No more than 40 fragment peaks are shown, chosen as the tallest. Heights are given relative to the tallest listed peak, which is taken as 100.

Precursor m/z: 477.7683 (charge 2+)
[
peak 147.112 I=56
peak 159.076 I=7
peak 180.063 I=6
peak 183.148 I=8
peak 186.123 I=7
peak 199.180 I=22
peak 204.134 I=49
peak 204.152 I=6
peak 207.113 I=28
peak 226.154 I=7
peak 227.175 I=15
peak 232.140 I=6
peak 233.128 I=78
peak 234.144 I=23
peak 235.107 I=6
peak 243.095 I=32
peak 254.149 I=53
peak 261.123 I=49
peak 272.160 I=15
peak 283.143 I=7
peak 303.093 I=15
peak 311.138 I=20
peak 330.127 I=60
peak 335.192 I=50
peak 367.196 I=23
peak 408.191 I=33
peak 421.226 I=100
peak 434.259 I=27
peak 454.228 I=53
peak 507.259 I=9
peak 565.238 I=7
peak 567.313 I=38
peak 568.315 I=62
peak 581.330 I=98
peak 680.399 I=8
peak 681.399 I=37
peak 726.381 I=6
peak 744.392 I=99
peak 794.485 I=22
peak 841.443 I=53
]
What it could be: {"IPYFVTSK": "high, 99%"}
Molecular formula: C47H71N9O12
Calculated mass: 953.5222 Da
Error: -0.2 ppm
Bonds covered: 7 of 7
From protein: Prolyl oligopeptidase (B9G79_02160, A0A1Z3N4W7)
Position in protein: 457-464
Taxon: Bdellovibrio bacteriovorus
Neutral mass: 953.522 Da
Residues whose order the peaks leave open: none
Peaks accounted for:
[
peak 147.112 I=56 y(1)+
peak 159.076 I=7 ?
peak 180.063 I=6 ?
peak 183.148 I=8 a(2)+
peak 186.123 I=7 ?
peak 199.180 I=22 ?
peak 204.134 I=49 ?
peak 204.152 I=6 ?
peak 207.113 I=28 ?
peak 226.154 I=7 ?
peak 227.175 I=15 ?
peak 232.140 I=6 ?
peak 233.128 I=78 int. PY-CO
peak 234.144 I=23 y(2)+
peak 235.107 I=6 ?
peak 243.095 I=32 ?
peak 254.149 I=53 ?
peak 261.123 I=49 int. PY
peak 272.160 I=15 ?
peak 283.143 I=7 int. YF-CO
peak 303.093 I=15 ?
peak 311.138 I=20 int. YF
peak 330.127 I=60 ?
peak 335.192 I=50 y(3)+
peak 367.196 I=23 ?
peak 408.191 I=33 int. PYF
peak 421.226 I=100 y(7)++
peak 434.259 I=27 y(4)+
peak 454.228 I=53 ?
peak 507.259 I=9 int. PYFV
peak 565.238 I=7 ?
peak 567.313 I=38 ?
peak 568.315 I=62 ?
peak 581.330 I=98 y(5)+
peak 680.399 I=8 ?
peak 681.399 I=37 ?
peak 726.381 I=6 y(6)-H2O+
peak 744.392 I=99 y(6)+
peak 794.485 I=22 ?
peak 841.443 I=53 y(7)+
]
Probable co-eluting peptide: GTLLISYGK, 2+, precursor 476.28. Ions: 159.076: b(2)+, 204.134: y(2)+, 272.160: b(3)+, 367.196: y(3)+, 454.228: y(4)+, 567.313: y(5)+, 680.399: y(6)+

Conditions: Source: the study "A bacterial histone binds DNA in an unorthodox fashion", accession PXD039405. Sample conditions: organism: Bdellovibrio bacteriovorus; material: cells; extract: whole cell extract; method: Q Exactive, HCD, 120 min gradient. Proteins were proteolysed with trypsin. Fragmentation by HCD.